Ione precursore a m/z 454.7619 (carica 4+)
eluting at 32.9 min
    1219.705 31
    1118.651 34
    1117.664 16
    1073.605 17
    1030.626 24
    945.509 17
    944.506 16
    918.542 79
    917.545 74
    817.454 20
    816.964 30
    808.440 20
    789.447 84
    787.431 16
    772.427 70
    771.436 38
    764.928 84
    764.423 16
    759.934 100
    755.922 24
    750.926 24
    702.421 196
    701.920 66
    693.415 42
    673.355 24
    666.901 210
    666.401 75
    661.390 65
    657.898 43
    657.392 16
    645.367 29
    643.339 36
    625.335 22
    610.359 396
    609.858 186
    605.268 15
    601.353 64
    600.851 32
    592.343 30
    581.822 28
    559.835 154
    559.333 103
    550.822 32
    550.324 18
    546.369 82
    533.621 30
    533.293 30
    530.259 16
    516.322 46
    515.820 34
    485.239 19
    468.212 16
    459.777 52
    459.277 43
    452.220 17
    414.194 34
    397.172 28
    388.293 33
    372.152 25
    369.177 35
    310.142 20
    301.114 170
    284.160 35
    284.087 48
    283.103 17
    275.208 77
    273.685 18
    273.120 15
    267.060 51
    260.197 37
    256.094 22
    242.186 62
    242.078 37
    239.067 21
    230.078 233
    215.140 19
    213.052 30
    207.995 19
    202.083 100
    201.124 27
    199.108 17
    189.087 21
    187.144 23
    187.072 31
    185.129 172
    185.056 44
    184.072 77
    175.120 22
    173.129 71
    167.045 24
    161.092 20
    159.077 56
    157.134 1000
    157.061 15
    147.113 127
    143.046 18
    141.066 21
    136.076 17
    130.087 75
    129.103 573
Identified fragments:
  147.113 y1
  275.208 y2
  388.293 y3
  273.685 y5^2+
  661.390 y6
  789.447 y7
  917.545 y8
  459.277 y8^2+
  1030.626 y9
  515.820 y9^2+
  1117.664 y10
  559.333 y10^2+
  609.858 y11^2+
  666.401 y12^2+
  701.920 y13^2+
  185.129 b2
  485.239 b5
  129.103 y1-H2O
  130.087 y1-NH3
  771.436 y7-H2O
  772.427 y7-NH3
  550.324 y10-H2O^2+
  550.822 y10-NH3^2+
  600.851 y11-H2O^2+
  657.392 y12-H2O^2+
  750.926 y14-NH3^2+
  397.172 b4-NH3
  468.212 b5-NH3
  157.134 a2
  141.066 internal GT-H2O
  159.077 internal GT
  161.092 internal TS-CO
  173.129 internal SL-CO
  187.072 internal DA
  187.144 internal LT-CO
  189.087 internal TS
  201.124 internal SL
  202.083 internal ND-CO
  215.140 internal LT
  230.078 internal ND
  242.186 internal LK
  301.114 internal NDA
  918.542 y8 isotope
Putative IDs:
* AINDALTSLKQDGTLKK, firm, 99%
Modifications: none
Mass error: +4.6 ppm
Explained intensity: 60%
Bond coverage: 13 of 16

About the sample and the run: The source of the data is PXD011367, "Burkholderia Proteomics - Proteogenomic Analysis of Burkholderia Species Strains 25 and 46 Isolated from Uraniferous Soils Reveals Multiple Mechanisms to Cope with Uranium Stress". The biological source of the sample is Burkholderia sp. H5.7(2011). The proteins were cleaved with trypsin. Data acquired on Q Exactive.